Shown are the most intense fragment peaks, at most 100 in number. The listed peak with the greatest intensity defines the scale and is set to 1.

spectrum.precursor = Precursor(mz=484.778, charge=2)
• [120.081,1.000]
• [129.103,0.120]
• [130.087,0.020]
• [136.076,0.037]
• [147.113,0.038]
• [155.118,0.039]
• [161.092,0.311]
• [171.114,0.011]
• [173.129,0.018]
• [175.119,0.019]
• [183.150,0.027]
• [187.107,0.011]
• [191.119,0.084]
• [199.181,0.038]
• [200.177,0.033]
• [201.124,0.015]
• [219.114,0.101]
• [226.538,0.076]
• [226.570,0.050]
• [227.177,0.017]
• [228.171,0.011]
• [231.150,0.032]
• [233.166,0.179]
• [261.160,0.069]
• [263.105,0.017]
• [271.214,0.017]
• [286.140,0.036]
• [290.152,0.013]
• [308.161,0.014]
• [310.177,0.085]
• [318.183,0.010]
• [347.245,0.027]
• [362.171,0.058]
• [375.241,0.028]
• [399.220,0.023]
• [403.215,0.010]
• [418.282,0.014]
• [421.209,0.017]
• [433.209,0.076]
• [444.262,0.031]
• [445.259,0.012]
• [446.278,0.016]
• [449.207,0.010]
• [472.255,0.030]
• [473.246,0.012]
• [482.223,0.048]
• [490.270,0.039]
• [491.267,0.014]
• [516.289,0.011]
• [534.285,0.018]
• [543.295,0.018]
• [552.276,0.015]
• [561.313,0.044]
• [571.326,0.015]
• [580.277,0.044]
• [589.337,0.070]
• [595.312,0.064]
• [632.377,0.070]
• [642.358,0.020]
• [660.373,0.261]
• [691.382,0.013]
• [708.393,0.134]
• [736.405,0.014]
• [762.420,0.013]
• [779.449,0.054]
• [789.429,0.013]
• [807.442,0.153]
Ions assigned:
  120.081 immonium F
  129.103 y1-H2O
  130.087 y1-NH3
  136.076 immonium Y
  147.113 y1
  171.114 int(IG)
  199.181 int(II-CO)
  227.177 int(II)
  233.166 a2
  261.160 b2
  286.140 int(IGD)
  310.177 y2
  449.207 int(IGDY)
  482.223 y4
  595.312 y5
  708.393 y6
Assignment: FIIIGDYK
P(correct): 0.98
Mods: none | Chemical formula: C48H73N9O12 | Explained intensity: 47% | Bond coverage: 5 of 7 | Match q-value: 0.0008 | Source protein: Nucleoside-diphosphate-sugar pyrophosphorylase family protein (Ferpe_1864, H9UEH1) | Residues: 50-57 | Protein's organism: Fervidobacterium pennivorans | Neutral mass: 967.541 Da | Order not shown by the fragments: F1-I2, G5-D6

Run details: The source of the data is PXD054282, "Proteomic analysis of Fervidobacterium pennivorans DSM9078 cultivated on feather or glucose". Taxonomy: Fervidobacterium pennivorans DSM 9078. Conditions of this sample: strain: DSM 9078; genome: CP003260. Peptides were generated by digestion with trypsin. Spectra were acquired on Orbitrap Exploris 480.